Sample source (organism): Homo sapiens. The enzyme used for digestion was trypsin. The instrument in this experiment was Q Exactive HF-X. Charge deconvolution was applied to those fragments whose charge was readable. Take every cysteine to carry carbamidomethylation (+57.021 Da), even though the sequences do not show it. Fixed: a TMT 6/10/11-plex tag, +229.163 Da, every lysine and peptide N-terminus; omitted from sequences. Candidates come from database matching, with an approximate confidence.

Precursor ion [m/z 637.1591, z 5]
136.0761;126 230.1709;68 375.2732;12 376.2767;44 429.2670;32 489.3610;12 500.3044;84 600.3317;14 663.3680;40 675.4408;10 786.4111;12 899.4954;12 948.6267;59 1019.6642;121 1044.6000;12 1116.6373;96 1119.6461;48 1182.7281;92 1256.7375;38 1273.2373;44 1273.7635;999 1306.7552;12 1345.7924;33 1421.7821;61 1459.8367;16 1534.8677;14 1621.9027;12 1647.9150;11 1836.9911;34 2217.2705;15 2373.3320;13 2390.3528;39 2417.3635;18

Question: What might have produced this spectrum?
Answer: AQAYQTGKDISTNYYASQKK
Assignment confidence: confident, 99%
Also possible: nothing close

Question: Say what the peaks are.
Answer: 376.2767 y1; 948.6267 y4; 1019.6642 y5; 1182.7281 y6; 1345.7924 y7; 1459.8367 y8; 1647.9150 y10; 429.2670 b2; 500.3044 b3; 663.3680 b4; 1306.7552 b8; 1421.7821 b9; 1534.8677 b10; 1621.9027 b11; 1836.9911 b13; 2373.3320 y15-H2O; 136.0761 imm(Y); 230.1709 tag ion

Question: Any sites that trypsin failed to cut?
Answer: 2 missed, following K8 and K19.